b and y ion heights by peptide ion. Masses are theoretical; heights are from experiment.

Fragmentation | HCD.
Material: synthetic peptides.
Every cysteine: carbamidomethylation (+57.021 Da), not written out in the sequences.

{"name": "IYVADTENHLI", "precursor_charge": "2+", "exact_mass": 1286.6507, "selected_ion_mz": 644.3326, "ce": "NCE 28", "ions": [[132.102,5,"y(1)"],[245.186,4,"y(2)"],[277.155,100,"b(2)"],[376.223,15,"b(3)"],[382.245,5,"y(3)"],[726.378,20,"y(6)"],[841.405,34,"y(7)"],[912.442,81,"y(8)"],[1011.511,88,"y(9)"],[1174.574,18,"y(10)"]]}

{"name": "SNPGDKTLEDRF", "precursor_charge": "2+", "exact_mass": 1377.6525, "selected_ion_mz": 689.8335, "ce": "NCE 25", "ions": [[166.086,2,"y(1)"],[202.082,7,"b(2)"],[299.135,1,"b(3)"],[322.187,4,"y(2)"],[356.156,1,"b(4)"],[437.214,3,"y(3)"],[471.183,2,"b(5)"],[512.259,1,"y(8)^2+"],[540.770,1,"y(9)^2+"],[566.257,2,"y(4)"],[589.296,100,"y(10)^2+"],[599.278,1,"b(6)"],[646.318,4,"y(11)^2+"],[679.341,4,"y(5)"],[700.326,1,"b(7)"],[780.389,7,"y(6)"],[908.484,4,"y(7)"],[942.453,2,"b(9)"],[1023.511,2,"y(8)"],[1057.480,2,"b(10)"],[1080.532,2,"y(9)"],[1177.585,7,"y(10)"]]}

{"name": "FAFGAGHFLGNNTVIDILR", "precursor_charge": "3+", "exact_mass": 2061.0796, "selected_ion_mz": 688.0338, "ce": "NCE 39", "ions": [[175.119,100,"y(1)"],[219.113,45,"b(2)"],[288.203,14,"y(2)"],[366.181,5,"b(3)"],[401.287,65,"y(3)"],[516.314,35,"y(4)"],[617.294,15,"b(12)^2+"],[629.398,81,"y(5)"],[687.891,7,"y(12)^2+"],[728.466,39,"y(6)"],[829.514,8,"y(7)"],[943.557,8,"y(8)"],[1114.621,30,"y(10)"],[1227.706,16,"y(11)"],[1374.774,17,"y(12)"]]}

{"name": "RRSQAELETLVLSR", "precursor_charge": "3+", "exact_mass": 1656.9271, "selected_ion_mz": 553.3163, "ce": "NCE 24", "ions": [[157.108,4,"b(2)^2+"],[175.119,65,"y(1)"],[200.624,10,"b(3)^2+"],[262.151,12,"y(2)"],[300.172,9,"b(5)^2+"],[364.694,100,"b(6)^2+"],[375.235,22,"y(3)"],[421.236,19,"b(7)^2+"],[474.303,47,"y(4)"],[485.757,89,"b(8)^2+"],[587.388,30,"y(5)"],[592.823,22,"b(10)^2+"],[642.357,52,"b(11)^2+"],[688.435,58,"y(6)"],[698.899,34,"b(12)^2+"],[742.415,53,"b(13)^2+"],[751.420,24,"y(13)^2+"],[817.478,18,"y(7)"],[930.562,24,"y(8)"],[1059.604,10,"y(9)"]]}

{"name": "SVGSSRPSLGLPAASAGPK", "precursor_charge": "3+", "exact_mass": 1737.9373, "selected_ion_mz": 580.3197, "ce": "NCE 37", "ions": [[147.113,9,"y(1)"],[187.108,16,"b(2)"],[244.129,2,"b(3)"],[244.166,24,"y(2)"],[301.187,31,"y(3)"],[349.695,27,"y(8)^2+"],[372.224,14,"y(4)"],[459.256,16,"y(5)"],[530.293,23,"y(6)"],[574.294,6,"b(6)"],[601.330,33,"y(7)"],[698.383,68,"y(8)"],[704.899,3,"y(15)^2+"],[748.415,6,"y(16)^2+"],[758.379,2,"b(8)"],[776.926,100,"y(17)^2+"],[826.460,1,"y(18)^2+"],[868.489,5,"y(10)"],[871.463,2,"b(9)"],[928.485,41,"b(10)"],[981.573,2,"y(11)"],[1041.569,11,"b(11)"],[1165.658,6,"y(13)"]]}

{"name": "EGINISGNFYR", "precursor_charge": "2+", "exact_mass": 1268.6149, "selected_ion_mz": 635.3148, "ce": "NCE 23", "ions": [[175.119,3,"y(1)"],[187.071,6,"b(2)"],[300.155,6,"b(3)"],[338.182,5,"y(2)"],[414.198,12,"b(4)"],[428.719,1,"y(7)^2+"],[485.251,3,"y(3)"],[485.741,3,"y(8)^2+"],[527.282,13,"b(5)"],[542.283,3,"y(9)^2+"],[570.793,1,"y(10)^2+"],[599.294,3,"y(4)"],[614.314,3,"b(6)"],[656.315,26,"y(5)"],[671.336,1,"b(7)"],[743.347,100,"y(6)"],[785.379,1,"b(8)"],[856.431,18,"y(7)"],[932.447,1,"b(9)"],[970.474,26,"y(8)"],[1083.558,1,"y(9)"],[1095.510,1,"b(10)"],[1140.580,1,"y(10)"]]}

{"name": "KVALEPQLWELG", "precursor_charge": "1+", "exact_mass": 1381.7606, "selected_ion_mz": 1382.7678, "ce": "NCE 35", "ions": [[228.171,6,"b(2)"],[299.208,16,"b(3)"],[318.166,5,"y(3)"],[412.292,18,"b(4)"],[504.245,12,"y(4)"],[541.334,100,"b(5)"],[617.329,7,"y(5)"],[638.387,14,"b(6)"],[842.441,83,"y(7)"],[879.530,46,"b(8)"],[1065.609,15,"b(9)"],[1194.652,9,"b(10)"]]}

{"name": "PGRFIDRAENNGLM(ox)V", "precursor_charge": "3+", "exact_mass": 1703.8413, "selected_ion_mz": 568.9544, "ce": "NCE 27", "ions": [[118.086,8,"y(1)"],[265.122,21,"y(2)"],[378.206,1,"y(3)"],[521.775,1,"b(9)^2+"],[578.797,2,"b(10)^2+"],[635.818,6,"b(11)^2+"],[664.329,56,"b(12)^2+"],[686.362,2,"b(6)"],[720.871,100,"b(13)^2+"],[794.388,31,"b(14)^2+"]]}